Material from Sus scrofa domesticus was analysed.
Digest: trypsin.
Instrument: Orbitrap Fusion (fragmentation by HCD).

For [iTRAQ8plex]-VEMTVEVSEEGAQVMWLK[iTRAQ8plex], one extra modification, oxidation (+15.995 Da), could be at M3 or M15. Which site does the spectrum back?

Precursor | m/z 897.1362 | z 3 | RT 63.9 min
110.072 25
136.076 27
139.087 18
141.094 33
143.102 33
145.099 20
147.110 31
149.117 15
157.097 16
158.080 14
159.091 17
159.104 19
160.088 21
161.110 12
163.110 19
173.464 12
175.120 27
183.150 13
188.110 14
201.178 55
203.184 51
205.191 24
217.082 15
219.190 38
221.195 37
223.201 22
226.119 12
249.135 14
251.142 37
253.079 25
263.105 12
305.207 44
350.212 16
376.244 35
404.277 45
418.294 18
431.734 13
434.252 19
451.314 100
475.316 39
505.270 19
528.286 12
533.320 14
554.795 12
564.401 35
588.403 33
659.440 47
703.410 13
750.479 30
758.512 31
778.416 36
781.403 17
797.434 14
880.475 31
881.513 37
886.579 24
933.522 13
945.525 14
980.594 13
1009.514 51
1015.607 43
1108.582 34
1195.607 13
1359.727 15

Answer: M3 ([iTRAQ8plex]-VEM[Oxidation]TVEVSEEGAQVMWLK[iTRAQ8plex]). A modification at M3 accounts for y4 at 881.513, b6 at 1009.514 and b7 at 1108.582, whereas one at M15 does not.

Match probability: 99%
Assigned peaks: immonium W (159.091); b1 (404.277); y1 (451.314); b2 (533.320); y2 (564.401); y3 (750.479); b4 (781.403); b5 (880.475); y4 (881.513); y5 (980.594); b6 (1009.514); b7 (1108.582); b8 (1195.607)